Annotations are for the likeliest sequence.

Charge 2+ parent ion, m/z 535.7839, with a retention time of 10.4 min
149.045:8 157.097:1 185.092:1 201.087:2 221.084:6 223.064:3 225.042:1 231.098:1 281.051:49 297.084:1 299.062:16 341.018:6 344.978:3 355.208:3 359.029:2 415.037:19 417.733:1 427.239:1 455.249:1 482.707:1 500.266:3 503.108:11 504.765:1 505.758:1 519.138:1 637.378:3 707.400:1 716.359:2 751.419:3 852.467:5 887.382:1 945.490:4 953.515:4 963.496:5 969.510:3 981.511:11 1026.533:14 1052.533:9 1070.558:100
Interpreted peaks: 716.359 -> y7 | 969.510 -> y9 | 355.208 -> b3 | 637.378 -> b6 | 751.419 -> b7 | 852.467 -> b8 | 981.511 -> b9 | 201.087 -> y2-H2O | 417.733 -> b8-H2O 2+ | 963.496 -> b9-H2O | 953.515 -> a9 | 1070.558 -> prec
Peptide matches:
- TPRPGKNTEA [fairly high, 90%]
Modified residues: none; Elemental formula: C44H75N15O16; Calculated mass: 1069.5516 Da; Precursor mass error: +1.5 ppm; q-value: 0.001; From protein: E3 ubiquitin-protein ligase UBR5 (UBR5, O95071); Taxon: Homo sapiens

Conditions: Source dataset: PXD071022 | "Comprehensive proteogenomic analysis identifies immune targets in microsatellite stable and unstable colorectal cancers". This one is from Homo sapiens. Sample details: material: primary tumor tissue (colon); clinical group: colorectal adenocarcinoma; extract: HLA class I peptides (W6/32 immunoprecipitation). No enzymatic digestion preceded the measurement of these peptides. The spectra were recorded on Orbitrap Ascend.